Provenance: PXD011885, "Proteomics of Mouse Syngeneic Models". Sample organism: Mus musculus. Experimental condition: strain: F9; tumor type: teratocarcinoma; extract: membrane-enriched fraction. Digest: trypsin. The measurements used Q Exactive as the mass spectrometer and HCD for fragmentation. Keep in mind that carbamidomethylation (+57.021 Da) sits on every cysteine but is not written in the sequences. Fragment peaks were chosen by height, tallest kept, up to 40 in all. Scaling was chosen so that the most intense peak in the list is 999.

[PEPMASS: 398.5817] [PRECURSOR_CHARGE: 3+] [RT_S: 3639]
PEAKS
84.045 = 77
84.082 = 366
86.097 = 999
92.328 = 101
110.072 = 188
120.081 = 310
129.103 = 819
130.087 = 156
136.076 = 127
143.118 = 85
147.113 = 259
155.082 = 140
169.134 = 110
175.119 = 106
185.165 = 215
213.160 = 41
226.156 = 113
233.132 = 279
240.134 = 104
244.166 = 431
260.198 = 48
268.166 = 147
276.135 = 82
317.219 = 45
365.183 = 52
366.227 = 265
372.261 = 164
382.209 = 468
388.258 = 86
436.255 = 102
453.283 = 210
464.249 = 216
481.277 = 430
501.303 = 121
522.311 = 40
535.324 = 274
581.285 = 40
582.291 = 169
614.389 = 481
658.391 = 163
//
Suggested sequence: PGLNVVLEKPK
Probability correct: 0.99
Mods: none | Mass error: +4.4 ppm | Matched intensity: 72% | Protein match: Probable rRNA-processing protein EBP2 (Ebna1bp2, Q9D903) | Residues: 34-44 | Residues whose order the peaks leave open: none
Fragment assignments:
* 86.097 = L/I immonium
* 129.103 = y1-H2O+
* 614.389 = y5+
* 382.209 = b4+
* 244.166 = y2+
* 481.277 = b5+
* 84.082 = K-NH3 immonium
* 366.227 = y10+++
* 147.113 = y1+
* 464.249 = b5-NH3+
* 185.165 = internal VL-CO
* 453.283 = a5+
* 372.261 = y3+
* 130.087 = y1-NH3+
* 268.166 = b3+
* 155.082 = b2+
* 501.303 = y4+
* 226.156 = y2-H2O+
* 84.045 = E-H2O immonium
* 365.183 = b4-NH3+
* 213.160 = internal VL